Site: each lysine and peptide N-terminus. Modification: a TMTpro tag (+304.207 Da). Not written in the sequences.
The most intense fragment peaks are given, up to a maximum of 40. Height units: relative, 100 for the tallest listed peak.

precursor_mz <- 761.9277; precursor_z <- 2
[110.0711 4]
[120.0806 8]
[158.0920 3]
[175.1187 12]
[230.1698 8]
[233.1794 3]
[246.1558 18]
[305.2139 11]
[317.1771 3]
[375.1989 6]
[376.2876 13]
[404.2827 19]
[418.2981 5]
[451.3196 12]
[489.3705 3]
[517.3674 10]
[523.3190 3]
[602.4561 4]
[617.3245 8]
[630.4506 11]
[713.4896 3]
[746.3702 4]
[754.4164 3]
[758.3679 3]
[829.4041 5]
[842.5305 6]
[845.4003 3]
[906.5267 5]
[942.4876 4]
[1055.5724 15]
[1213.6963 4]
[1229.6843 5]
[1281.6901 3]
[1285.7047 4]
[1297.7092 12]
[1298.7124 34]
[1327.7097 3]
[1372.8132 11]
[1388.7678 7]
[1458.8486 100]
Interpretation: VLLM(+15.99)ELEEAR
Est. probability: 99%
Alternatives: none found
Chemical formula: C60[13C]7H116N14[15N]2O21S
Bonds covered: 8 of 9
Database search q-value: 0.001
Species: Mus musculus
Neutral mass: 1521.841 Da
Order taken from the database: L6-E7
Interpreted peaks:
158.0920  y1-NH3
175.1187  y1
246.1558  y2
305.2139  tag ion
375.1989  y3
376.2876  a1
404.2827  b1
489.3705  a2
517.3674  b2
602.4561  a3
617.3245  y5
630.4506  b3
713.4896  b4-CH4SO
746.3702  y6
829.4041  y7-CH4SO
842.5305  b5-CH4SO
906.5267  b5
942.4876  y8-CH4SO
1055.5724  y9-CH4SO
1213.6963  b8-CH4SO

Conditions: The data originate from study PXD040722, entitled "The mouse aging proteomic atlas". Origin (species): Mus musculus. Experimental condition: strain: C57BL/6J; genotype: wild type; mixed in run: ages 6, 15, 24 and 30 months. Digestion of the proteins employed trypsin. Run on Orbitrap Fusion Lumos.